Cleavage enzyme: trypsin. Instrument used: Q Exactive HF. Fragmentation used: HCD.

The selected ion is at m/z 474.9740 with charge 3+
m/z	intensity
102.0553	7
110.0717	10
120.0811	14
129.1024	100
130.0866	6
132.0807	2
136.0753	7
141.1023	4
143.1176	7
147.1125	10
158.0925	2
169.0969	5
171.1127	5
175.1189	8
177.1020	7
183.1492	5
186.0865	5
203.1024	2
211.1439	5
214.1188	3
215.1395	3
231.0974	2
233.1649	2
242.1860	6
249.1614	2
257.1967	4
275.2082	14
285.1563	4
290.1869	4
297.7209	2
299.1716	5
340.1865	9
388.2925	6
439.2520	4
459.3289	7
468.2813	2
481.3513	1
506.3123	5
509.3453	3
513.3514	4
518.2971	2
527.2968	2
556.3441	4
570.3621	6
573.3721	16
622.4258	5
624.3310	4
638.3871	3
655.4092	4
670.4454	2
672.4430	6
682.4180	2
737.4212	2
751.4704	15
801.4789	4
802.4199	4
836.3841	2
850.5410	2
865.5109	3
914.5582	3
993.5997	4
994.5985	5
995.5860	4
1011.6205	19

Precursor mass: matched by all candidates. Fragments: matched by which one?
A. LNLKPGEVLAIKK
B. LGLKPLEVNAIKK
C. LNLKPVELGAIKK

B
b and y ions matched: 5 for A, 17 for B and 5 for C.

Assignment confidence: very high
Explained peaks:
mz,ion
147.1125,y1
275.2082,y2
388.2925,y3
459.3289,y4
573.3721,y5
672.4430,y6
801.4789,y7
914.5582,y8
1011.6205,y9
506.3123,y9++
570.3621,y10++
655.4092,y12++
171.1127,b2
509.3453,b5
622.4258,b6
751.4704,b7
850.5410,b8
129.1024,y1-H2O
130.0866,y1-NH3
257.1967,y2-H2O
556.3441,y5-NH3
993.5997,y9-H2O
994.5985,y9-NH3
143.1176,a2
481.3513,a5
285.1563,VNA internal
299.1716,NAI internal
340.1865,PLE internal
439.2520,PLEV internal
468.2813,KPLE internal
624.3310,PLEVNA internal
102.0553,Imm-E